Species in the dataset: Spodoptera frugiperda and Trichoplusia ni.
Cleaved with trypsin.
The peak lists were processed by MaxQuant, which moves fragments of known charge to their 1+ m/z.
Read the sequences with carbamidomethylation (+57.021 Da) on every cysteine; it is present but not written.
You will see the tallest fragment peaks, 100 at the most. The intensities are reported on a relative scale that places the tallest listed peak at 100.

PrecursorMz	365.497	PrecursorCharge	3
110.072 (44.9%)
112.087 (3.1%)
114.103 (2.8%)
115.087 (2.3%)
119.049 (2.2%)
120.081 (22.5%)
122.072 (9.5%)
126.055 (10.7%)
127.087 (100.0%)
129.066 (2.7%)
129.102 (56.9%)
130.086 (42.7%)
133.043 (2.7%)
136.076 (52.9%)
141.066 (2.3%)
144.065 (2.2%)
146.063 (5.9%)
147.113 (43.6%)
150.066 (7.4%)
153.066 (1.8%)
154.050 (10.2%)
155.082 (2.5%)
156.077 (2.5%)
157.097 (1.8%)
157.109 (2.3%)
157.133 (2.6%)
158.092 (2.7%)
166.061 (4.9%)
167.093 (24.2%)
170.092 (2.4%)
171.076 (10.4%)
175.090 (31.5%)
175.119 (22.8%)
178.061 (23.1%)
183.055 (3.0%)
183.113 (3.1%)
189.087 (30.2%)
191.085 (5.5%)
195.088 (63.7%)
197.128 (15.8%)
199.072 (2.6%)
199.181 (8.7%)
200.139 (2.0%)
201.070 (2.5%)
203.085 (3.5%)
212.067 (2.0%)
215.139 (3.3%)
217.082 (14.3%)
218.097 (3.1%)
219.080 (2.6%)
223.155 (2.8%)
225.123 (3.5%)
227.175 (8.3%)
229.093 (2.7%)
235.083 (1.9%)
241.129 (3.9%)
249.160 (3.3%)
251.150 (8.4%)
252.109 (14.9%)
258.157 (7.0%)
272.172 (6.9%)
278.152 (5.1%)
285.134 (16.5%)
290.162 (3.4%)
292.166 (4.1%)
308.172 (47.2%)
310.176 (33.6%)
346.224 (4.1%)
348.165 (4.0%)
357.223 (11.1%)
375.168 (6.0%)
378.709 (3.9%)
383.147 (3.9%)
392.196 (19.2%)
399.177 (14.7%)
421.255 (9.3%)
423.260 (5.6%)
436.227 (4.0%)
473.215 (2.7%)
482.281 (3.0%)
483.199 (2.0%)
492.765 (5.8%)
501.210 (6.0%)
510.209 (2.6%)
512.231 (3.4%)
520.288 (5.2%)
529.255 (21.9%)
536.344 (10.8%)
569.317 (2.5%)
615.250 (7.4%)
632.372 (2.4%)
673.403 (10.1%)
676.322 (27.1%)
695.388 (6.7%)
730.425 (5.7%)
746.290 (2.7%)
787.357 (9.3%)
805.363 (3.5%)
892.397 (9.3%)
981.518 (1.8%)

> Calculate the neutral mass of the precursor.
1093.469 Da, which is the difference m/z − 1.00728 multiplied by 3.

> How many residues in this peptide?
Length: 9 residues.

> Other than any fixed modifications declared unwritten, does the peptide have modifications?
No, none to report.

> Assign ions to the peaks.
m/z 110.072: imm. H
m/z 120.081: imm. F
m/z 129.102: y1-H2O
m/z 130.086: y1-NH3
m/z 147.113: y1
m/z 175.090: a2
m/z 203.085: b2
m/z 278.152: y2
m/z 375.168: y3-NH3
m/z 383.147: HNM internal
m/z 392.196: y3
m/z 399.177: FHN internal
m/z 501.210: SEFH internal
m/z 529.255: y4
m/z 676.322: y5
m/z 787.357: y6-H2O
m/z 805.363: y6
m/z 892.397: y7

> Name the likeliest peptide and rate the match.
AMSEFHNMK (0.99)

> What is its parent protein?
Ribosome production factor 2 homolog (SFRICE_024089, A0A2H1VGJ6, Spodoptera frugiperda), residues 126 to 134 (shared; other genes: 3).

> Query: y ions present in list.
y1, y2, y3, y4, y5, y6 and y7.

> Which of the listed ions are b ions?
b2.